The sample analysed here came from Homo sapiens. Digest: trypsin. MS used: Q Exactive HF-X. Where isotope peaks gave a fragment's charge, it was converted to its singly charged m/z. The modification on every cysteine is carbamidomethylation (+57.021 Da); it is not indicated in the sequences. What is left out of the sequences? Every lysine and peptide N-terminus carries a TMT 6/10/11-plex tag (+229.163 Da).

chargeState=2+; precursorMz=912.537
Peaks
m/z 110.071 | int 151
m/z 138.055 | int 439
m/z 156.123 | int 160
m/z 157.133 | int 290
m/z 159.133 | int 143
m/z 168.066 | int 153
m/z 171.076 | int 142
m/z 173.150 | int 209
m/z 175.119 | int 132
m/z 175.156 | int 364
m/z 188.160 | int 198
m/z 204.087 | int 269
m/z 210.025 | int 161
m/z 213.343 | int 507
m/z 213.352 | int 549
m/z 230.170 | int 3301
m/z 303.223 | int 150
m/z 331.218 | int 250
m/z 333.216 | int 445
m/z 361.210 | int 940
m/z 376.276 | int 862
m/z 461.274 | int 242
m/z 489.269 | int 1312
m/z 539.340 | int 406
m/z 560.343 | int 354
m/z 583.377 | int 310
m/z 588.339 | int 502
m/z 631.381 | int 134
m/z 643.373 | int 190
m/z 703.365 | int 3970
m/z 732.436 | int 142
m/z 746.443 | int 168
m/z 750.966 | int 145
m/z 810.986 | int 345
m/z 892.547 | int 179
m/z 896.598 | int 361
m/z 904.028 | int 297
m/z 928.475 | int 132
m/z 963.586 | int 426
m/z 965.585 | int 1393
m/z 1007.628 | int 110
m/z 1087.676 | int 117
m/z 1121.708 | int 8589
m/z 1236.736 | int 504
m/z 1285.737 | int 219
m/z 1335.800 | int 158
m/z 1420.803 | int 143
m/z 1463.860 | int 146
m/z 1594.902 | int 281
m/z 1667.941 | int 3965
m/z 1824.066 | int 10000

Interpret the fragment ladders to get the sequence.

The neutral mass of the precursor (m/z 912.537, 2+) is 1823.059 Da.

The y ions, taken from the C-terminus, build up from water plus a proton (19.018):
y1 376.276: +357.258 = K(+229.16)
y2 539.340: +163.064 = Y
y3 896.598: +357.258 = K(+229.16)
y5 1121.708: +225.110 = a mass that would fit P + Q
y6 1236.736: +115.028 = D
y7 1335.800: +99.064 = V
y8 1463.860: +128.060 = Q
The last y ion falls 360.21 short of MH+, which corresponds to M with the terminal +229.16

The b-ion series, read from the N-terminus, with a start of 1.007 (one proton):
b1 361.210: +360.203 = M with the terminal +229.16
b2 489.269: +128.059 = Q
b3 588.339: +99.070 = V
b4 703.365: +115.026 = D
b6 928.475: +225.110 = a mass that would fit P + Q
b7 1285.737: +357.262 = K(+229.16)
Step from the final b ion to the whole peptide (MH+ - H2O): 520.32 = a mass that would fit K(+229.16) + Y

That gives MQVD[225.110 Da]KYK; these steps do not settle the rest.

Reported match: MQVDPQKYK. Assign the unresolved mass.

- PQ: calculated 225.111, observed 225.110
Calculated mass 1823.058 Da; observed 1823.059 Da.

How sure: confident, 99%
Labelled peaks: {"230.170": "cleaved tag", "333.216": "a1", "361.210": "b1", "376.276": "y1", "461.274": "a2", "489.269": "b2", "539.340": "y2", "560.343": "a3", "583.377": "internal PQK", "588.339": "b3", "643.373": "b7^2", "703.365": "b4", "732.436": "y8^2", "746.443": "internal PQKY", "896.598": "y3", "904.028": "parent-NH3^2", "928.475": "b6", "1007.628": "y4-NH3", "1121.708": "y5", "1236.736": "y6", "1285.737": "b7", "1335.800": "y7", "1463.860": "y8", "1824.066": "parent"}